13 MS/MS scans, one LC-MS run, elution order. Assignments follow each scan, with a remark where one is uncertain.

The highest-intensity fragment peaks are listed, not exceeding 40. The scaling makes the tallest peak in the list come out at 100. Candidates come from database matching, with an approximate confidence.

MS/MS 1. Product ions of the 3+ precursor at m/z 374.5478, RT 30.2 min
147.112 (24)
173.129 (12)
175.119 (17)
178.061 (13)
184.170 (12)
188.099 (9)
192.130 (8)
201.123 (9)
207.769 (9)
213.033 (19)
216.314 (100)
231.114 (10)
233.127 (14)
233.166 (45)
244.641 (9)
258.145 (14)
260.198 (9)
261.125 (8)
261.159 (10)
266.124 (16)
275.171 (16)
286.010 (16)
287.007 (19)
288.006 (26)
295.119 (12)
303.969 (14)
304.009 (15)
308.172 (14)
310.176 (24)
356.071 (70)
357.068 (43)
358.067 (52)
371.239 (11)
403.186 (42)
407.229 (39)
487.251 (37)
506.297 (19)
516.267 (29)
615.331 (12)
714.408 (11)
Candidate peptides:
1. GHAHIVVPYK with an M+1 precursor (near certain, 99%)
Matched peaks:
* 147.112 = y1 +K
* 310.176 = y2 +Y
* 407.229 = y3 +P
* 506.297 = y4 +V
* 266.124 = b3 +GHA
* 403.186 = b4 +H
* 516.267 = b5 +I
* 615.331 = b6 +V
* 308.172 = b6^2+
* 714.408 = b7 +V

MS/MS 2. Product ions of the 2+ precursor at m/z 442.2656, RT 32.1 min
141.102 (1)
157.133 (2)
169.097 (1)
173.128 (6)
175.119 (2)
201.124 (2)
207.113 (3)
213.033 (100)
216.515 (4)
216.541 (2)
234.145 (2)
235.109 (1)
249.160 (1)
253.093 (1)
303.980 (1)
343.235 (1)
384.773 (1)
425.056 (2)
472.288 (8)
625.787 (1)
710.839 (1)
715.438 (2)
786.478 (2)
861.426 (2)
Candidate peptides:
1. PAALSTPVK (toss-up, 60%)
Matched peaks:
* 343.235 = y3 +PVK
* 715.438 = y7
* 786.478 = y8 +A
* 169.097 = b2 +PA
* 141.102 = a2

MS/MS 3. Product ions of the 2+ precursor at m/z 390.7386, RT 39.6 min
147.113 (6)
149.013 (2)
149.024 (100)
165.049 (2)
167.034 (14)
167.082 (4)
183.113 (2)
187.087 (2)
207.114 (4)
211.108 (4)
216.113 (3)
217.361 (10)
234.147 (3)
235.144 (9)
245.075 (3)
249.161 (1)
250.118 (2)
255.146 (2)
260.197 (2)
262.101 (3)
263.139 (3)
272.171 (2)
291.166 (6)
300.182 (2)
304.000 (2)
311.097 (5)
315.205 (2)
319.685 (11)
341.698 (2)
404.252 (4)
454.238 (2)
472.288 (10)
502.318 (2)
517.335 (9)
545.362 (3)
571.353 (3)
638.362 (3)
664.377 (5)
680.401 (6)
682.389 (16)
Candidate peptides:
1. VYLIGSK with an M+1 precursor (near certain, 99%)
Matched peaks:
* 147.113 = y1 +K
* 234.147 = y2 +S
* 291.166 = y3 +G
* 404.252 = y4 +I
* 517.335 = y5 +L
* 680.401 = y6 +Y
* 263.139 = b2 +VY
* 235.144 = a2

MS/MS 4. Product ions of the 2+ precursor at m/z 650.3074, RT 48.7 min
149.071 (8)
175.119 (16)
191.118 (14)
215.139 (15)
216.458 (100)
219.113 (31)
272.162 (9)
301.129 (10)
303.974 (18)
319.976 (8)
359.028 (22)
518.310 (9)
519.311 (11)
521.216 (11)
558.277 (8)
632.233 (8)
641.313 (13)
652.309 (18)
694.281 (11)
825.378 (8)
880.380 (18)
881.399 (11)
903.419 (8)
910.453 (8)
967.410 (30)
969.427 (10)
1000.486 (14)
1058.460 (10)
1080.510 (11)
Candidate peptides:
1. FALSSVDM(ox)EQR with an M+1 precursor (near certain, 99%)
Matched peaks:
* 175.119 = y1 +R
* 694.281 = y5
* 880.380 = y7 +SV
* 967.410 = y8 +S
* 1080.510 = y9 +L
* 219.113 = b2 +FA
* 903.419 = y8-CH4SO
* 191.118 = a2
* 272.162 = int. ALS

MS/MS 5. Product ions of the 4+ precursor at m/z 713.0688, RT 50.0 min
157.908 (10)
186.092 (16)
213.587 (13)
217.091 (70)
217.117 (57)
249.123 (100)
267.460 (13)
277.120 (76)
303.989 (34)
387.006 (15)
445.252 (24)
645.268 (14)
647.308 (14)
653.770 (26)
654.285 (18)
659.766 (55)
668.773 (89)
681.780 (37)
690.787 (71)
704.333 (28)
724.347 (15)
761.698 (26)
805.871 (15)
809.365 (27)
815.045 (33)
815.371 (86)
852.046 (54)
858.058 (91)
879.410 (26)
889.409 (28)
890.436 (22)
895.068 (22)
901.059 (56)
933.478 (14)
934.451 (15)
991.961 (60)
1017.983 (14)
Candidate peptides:
1. FEEC(cam)GDKPQFYTDRGELESDNGVR with an M+1 precursor (very likely, 90%)
Matched peaks:
* 445.252 = y4
* 647.308 = y6 +SD
* 724.347 = y13^2+
* 805.871 = y14^2+ +Y
* 879.410 = y15^2+ +F
* 991.961 = y17^2+ +PQ
* 704.333 = y18^3+ +K
* 761.698 = y20^3+ +GD
* 815.045 = y21^3+ +C(cam)
* 858.058 = y22^3+ +E
* 901.059 = y23^3+ +E
* 277.120 = b2 +FE
* 249.123 = a2

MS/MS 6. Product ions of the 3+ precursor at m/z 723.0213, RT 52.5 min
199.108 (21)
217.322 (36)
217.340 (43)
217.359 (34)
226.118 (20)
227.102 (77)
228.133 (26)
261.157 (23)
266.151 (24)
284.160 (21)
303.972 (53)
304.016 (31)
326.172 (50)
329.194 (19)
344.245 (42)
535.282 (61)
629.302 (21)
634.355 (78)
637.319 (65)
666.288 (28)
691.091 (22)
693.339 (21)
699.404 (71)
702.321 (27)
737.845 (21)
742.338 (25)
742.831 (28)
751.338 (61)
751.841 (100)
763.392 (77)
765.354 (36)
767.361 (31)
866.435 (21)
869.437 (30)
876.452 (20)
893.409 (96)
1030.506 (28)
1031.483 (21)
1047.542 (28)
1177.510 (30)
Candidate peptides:
1. ADNHIDVQPEGNLEVSSVSR with an M+1 precursor (very likely, 90%)
Matched peaks:
* 535.282 = y5
* 634.355 = y6 +V
* 763.392 = y7 +E
* 1047.542 = y10 +GNL
* 637.319 = y12^2+ +PE
* 666.288 = b6
* 765.354 = b7 +V
* 893.409 = b8 +Q
* 702.321 = b13^2+
* 1030.506 = y10-NH3
* 693.339 = b13-H2O^2+

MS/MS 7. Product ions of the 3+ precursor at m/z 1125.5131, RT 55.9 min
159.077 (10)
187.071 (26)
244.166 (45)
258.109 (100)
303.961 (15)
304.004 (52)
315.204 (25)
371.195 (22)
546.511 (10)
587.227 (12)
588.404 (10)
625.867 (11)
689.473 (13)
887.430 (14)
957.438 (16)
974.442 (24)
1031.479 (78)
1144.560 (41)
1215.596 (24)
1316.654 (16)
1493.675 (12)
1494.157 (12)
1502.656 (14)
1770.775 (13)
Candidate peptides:
1. DAALPTGDESATGNDLAETNNTALGSNSNQEAPK with an M+1 precursor (likely, 70%)
2. DAALPTGDESATGN(deam)DLAETNNTALGSNSNQEAPK (long shot, 5%)
3. DAALPTGDESATGNDLAETN(deam)NTALGSNSNQEAPK (long shot, 5%)
4. DAALPTGDESATGNDLAETNN(deam)TALGSNSNQEAPK (long shot, 5%)
Matched peaks, taking the likeliest candidate:
* 244.166 = y2 +PK
* 315.204 = y3 +A
* 887.430 = y8
* 974.442 = y9 +S
* 1031.479 = y10 +G
* 1144.560 = y11 +L
* 1215.596 = y12 +A
* 1316.654 = y13 +T
* 187.071 = b2 +DA
* 258.109 = b3 +A
* 371.195 = b4 +L
* 957.438 = y9-NH3
* 1493.675 = y30-NH3^2+
* 159.077 = a2
* 587.227 = int. PTGDES

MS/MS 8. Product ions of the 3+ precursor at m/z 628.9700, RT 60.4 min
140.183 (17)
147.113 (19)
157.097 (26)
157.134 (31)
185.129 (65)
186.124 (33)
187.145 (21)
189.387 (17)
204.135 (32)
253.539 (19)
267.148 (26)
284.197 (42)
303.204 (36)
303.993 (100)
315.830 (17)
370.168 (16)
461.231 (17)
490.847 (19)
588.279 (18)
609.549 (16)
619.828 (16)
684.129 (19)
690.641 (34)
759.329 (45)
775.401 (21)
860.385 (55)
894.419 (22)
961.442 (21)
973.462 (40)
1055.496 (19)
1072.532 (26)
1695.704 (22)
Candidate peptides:
1. PSGQAFIELEHEEDVGK (near certain, 99%)
Matched peaks:
* 147.113 = y1 +K
* 204.135 = y2 +G
* 303.204 = y3 +V
* 1055.496 = y9
* 894.419 = y16^2+
* 370.168 = b4
* 588.279 = b6 +AF
* 1072.532 = b10
* 186.124 = y2-H2O
* 157.097 = a2

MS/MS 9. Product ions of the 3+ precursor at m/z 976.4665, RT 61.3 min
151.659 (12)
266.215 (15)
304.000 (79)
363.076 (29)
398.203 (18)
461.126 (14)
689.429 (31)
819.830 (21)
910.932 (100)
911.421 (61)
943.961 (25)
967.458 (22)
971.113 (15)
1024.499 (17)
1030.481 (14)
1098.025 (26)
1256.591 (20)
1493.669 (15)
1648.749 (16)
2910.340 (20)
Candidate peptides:
1. SQSLTNTFNIPETPAAQHQSPSQDEAK with an M+1 precursor (toss-up, 60%)
Matched peaks:
* 1493.669 = y14
* 910.932 = y17^2+ +PET
* 967.458 = y18^2+ +I
* 1024.499 = y19^2+ +N
* 1098.025 = y20^2+ +F
* 398.203 = b4-H2O

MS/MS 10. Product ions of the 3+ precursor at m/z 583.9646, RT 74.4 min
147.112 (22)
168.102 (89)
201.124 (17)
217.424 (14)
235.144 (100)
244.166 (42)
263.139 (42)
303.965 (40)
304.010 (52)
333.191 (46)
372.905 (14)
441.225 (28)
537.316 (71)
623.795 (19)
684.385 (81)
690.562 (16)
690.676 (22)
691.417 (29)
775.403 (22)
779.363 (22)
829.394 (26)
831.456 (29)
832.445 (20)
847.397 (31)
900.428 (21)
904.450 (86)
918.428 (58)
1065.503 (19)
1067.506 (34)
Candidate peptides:
1. EIDRFDAAFFGVHPK with an M+1 precursor (very likely, 90%)
Matched peaks:
* 147.112 = y1 +K
* 244.166 = y2 +P
* 537.316 = y5 +GVH
* 684.385 = y6 +F
* 831.456 = y7 +F
* 847.397 = b7
* 918.428 = b8 +A
* 1065.503 = b9 +F
* 829.394 = b7-H2O
* 900.428 = b8-H2O
* 441.225 = int. FGVH

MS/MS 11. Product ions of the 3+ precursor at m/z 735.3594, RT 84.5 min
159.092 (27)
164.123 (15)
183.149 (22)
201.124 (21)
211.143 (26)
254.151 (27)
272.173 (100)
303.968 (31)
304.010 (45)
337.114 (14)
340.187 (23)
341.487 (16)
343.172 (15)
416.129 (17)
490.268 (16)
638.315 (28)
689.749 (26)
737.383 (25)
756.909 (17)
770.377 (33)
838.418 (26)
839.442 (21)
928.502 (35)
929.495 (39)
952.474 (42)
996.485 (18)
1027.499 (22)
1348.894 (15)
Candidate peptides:
1. ATVLM(ox)TDINEFNTVNDVYK with an M+1 precursor (toss-up, 60%)
Matched peaks:
* 638.315 = y5
* 737.383 = y6 +V
* 838.418 = y7 +T
* 952.474 = y8 +N
* 254.151 = b3-H2O

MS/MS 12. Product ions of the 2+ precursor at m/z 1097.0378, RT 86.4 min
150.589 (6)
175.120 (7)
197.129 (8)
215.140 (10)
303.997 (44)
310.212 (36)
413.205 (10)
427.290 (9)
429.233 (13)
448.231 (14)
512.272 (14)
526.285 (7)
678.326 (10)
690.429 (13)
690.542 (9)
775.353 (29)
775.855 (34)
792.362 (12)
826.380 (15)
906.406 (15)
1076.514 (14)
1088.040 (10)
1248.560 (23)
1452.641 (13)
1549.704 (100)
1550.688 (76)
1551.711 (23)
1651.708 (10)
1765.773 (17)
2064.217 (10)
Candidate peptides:
1. LTIVDTPGFGDAVNNTESWR with an M+1 precursor (near certain, 99%)
Matched peaks:
* 175.120 = y1 +R
* 448.231 = y3 +SW
* 678.326 = y5 +TE
* 792.362 = y6 +N
* 906.406 = y7 +N
* 1076.514 = y9 +AV
* 1248.560 = y11 +GD
* 1452.641 = y13 +GF
* 1549.704 = y14 +P
* 775.353 = y14^2+
* 1765.773 = y16 +DT
* 215.140 = b2 +LT
* 427.290 = b4 +IV
* 197.129 = b2-H2O
* 310.212 = b3-H2O
* 413.205 = int. VDTP
* 429.233 = int. TIVD
* 775.855 = y14^2+ isotope

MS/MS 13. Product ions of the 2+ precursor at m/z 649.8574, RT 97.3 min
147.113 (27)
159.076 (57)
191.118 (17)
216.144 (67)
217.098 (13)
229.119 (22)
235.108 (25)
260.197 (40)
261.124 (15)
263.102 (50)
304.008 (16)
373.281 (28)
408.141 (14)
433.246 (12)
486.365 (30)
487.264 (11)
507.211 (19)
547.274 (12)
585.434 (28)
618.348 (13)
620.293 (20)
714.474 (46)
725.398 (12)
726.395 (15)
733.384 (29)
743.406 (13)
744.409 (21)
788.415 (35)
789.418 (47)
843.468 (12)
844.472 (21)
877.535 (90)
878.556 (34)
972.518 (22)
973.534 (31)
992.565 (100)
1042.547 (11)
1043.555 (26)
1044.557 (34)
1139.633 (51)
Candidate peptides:
1. SAFDYEVLLLK with an M+1 precursor (near certain, 99%)
Matched peaks:
* 147.113 = y1 +K
* 260.197 = y2 +L
* 373.281 = y3 +L
* 486.365 = y4 +L
* 585.434 = y5 +V
* 714.474 = y6 +E
* 877.535 = y7 +Y
* 992.565 = y8 +D
* 1139.633 = y9 +F
* 159.076 = b2 +SA
* 229.119 = int. EV
* 235.108 = int. FD-CO
* 263.102 = int. FD
* 408.141 = int. DYE
* 507.211 = int. DYEV

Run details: Sample: Danio rerio. Study of the role of Bbs1/BBSome in zebrafish photoreceptor outer segment protein composition. Outer segments were mechanically isolated and sucrose-gradient enriched from adult (5 month) zygotic bbs1 mutants and wild-type sibling controls (4 pooled samples each) and analysed by label-free quantitative proteomics. Experimental condition: material: photoreceptor outer segments (retina); genotype: bbs1 knockout; time: adult, 5 months; extract: sucrose gradient enriched outer segments. Proteolysis: trypsin. The instrument was Q Exactive HF, and the fragmentation method was HCD.